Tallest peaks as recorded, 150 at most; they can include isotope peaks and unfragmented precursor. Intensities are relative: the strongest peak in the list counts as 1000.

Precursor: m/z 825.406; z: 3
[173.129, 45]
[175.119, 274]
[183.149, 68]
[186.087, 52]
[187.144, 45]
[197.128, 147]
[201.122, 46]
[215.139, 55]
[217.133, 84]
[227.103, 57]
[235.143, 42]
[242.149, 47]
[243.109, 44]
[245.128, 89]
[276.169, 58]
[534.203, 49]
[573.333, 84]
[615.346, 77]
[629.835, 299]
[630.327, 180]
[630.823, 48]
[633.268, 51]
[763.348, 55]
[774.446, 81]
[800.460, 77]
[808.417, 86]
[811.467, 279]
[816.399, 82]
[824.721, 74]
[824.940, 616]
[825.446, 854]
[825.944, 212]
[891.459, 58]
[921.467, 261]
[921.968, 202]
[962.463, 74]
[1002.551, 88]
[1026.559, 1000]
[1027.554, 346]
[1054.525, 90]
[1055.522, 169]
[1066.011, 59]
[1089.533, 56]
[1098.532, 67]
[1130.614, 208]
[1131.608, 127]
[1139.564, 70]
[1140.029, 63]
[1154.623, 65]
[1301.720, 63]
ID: VPFC[+57.0215]EPEGGAEFKPENLGEVLR - 90%
Mods: carbamidomethylation on C4 | Elemental formula: C110H168N28O35S | Monoisotopic mass: 2473.1948 Da | Matched intensity: 41% | Bond coverage: 9 of 21 | Measured neutral mass: 2473.196 Da
Annotation:
mz,ion
175.12,y1
186.09,int GGA
197.13,b2
217.13,int PF-CO
227.10,int EP
245.13,int PF
276.17,int FK
534.20,int PFC[+57.0215]E
573.33,y5
633.27,b5
800.46,y7
808.42,y15^2
921.47,y17^2
921.97,y17^2+i
1026.56,y9
1027.55,y9+i
1066.01,y19^2
1301.72,y11

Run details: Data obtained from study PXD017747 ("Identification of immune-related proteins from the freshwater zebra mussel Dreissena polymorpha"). Sample: Dreissena polymorpha. The protein sample was treated with trypsin for digestion. Analysis was carried out on Q Exactive HF.